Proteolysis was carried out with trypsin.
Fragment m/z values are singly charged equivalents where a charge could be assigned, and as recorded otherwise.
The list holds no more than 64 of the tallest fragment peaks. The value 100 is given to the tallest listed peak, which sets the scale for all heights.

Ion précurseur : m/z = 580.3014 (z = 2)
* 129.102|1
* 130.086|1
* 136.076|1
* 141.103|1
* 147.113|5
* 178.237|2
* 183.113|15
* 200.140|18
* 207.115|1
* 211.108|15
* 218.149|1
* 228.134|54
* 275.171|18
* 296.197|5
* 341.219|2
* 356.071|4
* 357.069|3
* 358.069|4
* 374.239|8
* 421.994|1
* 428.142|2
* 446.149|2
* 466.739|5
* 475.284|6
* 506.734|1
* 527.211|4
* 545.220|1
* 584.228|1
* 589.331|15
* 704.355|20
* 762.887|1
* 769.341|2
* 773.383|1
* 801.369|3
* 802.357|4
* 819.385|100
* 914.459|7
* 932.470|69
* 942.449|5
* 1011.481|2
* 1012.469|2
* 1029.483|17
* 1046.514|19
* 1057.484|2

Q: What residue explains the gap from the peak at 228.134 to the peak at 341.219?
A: The difference is 113.085, which corresponds to leucine or isoleucine (L/I), residue mass 113.084.

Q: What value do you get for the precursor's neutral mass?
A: A neutral mass of 1158.588 Da follows from (m/z − 1.00728) × 2.

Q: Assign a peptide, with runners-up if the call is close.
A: LNLN[Deamidated]DNTVGAK 0.99

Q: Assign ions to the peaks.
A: y8 819.39; y9 932.47; b2 228.13; y7 704.36; y10 1046.51; y3 275.17; a2 200.14; y10-NH3 1029.48; y6 589.33; b2-NH3 211.11; y4 374.24; y9-H2O 914.46; y5 475.28; y1 147.11; y9^2+ 466.74; b9 942.45; y8-NH3 802.36; y8-H2O 801.37; b3 341.22; b7-NH3 769.34; internal N[Deamidated]DNT 446.15; y2 218.15; y1-NH3 130.09; y1-H2O 129.10

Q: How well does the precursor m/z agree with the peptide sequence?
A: Calc. m/z 580.3013, error +0.2 ppm.

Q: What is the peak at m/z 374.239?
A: m/z 374.239, ion y4, the last 4 residues (VGAK), charge 1+.

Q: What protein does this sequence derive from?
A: SFRICE_017331 (SFRICE_017331, A0A2H1VYE5, Spodoptera frugiperda), residues 411 to 421 (other genes whose proteins hold it: 3).

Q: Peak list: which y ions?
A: y1, y2, y3, y4, y5, y6, y7, y8, y9 and y10.